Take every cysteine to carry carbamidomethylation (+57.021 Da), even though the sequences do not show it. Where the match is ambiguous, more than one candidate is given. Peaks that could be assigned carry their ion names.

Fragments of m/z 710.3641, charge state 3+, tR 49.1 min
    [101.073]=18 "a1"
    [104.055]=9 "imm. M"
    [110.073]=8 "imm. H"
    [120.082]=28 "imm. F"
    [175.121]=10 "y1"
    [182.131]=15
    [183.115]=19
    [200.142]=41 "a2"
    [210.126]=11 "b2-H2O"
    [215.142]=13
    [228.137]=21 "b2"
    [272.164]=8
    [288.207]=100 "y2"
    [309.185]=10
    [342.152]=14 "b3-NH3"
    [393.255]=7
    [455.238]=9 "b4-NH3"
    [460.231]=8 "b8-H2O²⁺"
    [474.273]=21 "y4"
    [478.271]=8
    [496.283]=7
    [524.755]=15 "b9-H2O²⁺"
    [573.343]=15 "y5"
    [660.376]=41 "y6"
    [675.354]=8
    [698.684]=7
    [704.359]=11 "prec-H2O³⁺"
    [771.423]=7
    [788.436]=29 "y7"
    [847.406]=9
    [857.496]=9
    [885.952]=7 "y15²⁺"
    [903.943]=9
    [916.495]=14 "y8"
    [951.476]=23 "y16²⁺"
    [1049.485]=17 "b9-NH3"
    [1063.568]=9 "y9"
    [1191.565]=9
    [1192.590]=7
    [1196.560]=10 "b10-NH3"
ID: QVMLVDHNEFQQSVADIR, probability 99%
Calculated mass: 2128.0371 Da | Error: +15.6 ppm | Intensity explained: 76% | Bond coverage: 10 of 17 | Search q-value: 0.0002 | Organism: Carnobacterium maltaromaticum | Observed mass: 2128.070 Da | Stretches of unproven order: Q1-V2, L4-E9, A15-D16

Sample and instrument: Sample details: material: bacterial cells; medium: meat simulation medium; time: exponential growth phase. The enzyme used for digestion was trypsin. Which instrument and fragmentation? Q Exactive HF-X and HCD.